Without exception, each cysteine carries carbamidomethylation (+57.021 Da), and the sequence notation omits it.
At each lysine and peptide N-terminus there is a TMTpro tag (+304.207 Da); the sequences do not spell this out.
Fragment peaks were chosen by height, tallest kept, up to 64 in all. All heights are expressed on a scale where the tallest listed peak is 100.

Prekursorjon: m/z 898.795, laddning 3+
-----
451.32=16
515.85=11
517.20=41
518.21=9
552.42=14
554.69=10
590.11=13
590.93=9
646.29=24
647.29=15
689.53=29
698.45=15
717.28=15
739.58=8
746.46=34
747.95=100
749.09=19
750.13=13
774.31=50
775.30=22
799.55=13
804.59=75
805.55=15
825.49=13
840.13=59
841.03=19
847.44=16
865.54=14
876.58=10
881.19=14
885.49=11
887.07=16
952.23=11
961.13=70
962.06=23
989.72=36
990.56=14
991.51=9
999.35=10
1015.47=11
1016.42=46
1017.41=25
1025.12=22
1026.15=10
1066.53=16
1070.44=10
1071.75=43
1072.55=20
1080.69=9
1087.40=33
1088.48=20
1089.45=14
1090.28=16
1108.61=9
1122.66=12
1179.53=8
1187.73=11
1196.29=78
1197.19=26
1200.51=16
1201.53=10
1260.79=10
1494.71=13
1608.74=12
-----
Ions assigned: 517.20 = y4; 518.21 = y4+i; 646.29 = y5; 689.53 = b11-H2O^2; 698.45 = b11^2; 717.28 = y6; 746.46 = b4; 747.95 = b12^2; 774.31 = y7; 775.30 = y7+i; 804.59 = b13^2; 840.13 = b14^2; 847.44 = b5; 961.13 = b16^2; 989.72 = b17^2; 999.35 = y9-NH3; 1016.42 = y9; 1017.41 = y9+i; 1025.12 = b18^2; 1070.44 = y10-NH3; 1080.69 = b19-H2O^2; 1087.40 = y10; 1088.48 = y10+i; 1179.53 = b9; 1196.29 = b21^2; 1200.51 = y11; 1201.53 = y11+i; 1260.79 = b22^2; 1494.71 = b12
Top hit: LQTVTGSGMSEVIANQGAENVER 0.99
Modifications: only the fixed ones | Cleavages seen: 13 of 22 | Precursor neutral mass: 2693.363 Da | Specificity: one end was not made by the enzyme | Order taken from the database: L1-V4, G6-M9, S10-E11, N15-Q16, N20-V21

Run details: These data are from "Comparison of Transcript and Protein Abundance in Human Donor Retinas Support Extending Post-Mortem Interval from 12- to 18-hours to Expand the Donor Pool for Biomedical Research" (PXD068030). Sample organism: Homo sapiens. Retina punches were lysed in SDS/TEAB by bead beating and sonication, then S-Trap trypsin digested and TMTpro 16-plex labelled. The mixture was split into 20 online high-pH fractions, then run on low-pH 140-min RP LC on an Orbitrap Eclipse with SPS-MS3. Experimental condition: material: retina (macular punch inferior to fovea); mixed in multiplex: post-mortem interval 12 h and 18 h, 7 donors; fraction: high pH fraction 22% acetonitrile. Digested with trypsin. Fragmentation: CID; instrument: Orbitrap Eclipse. Low-resolution MS/MS; allow 0.5 m/z on fragment masses.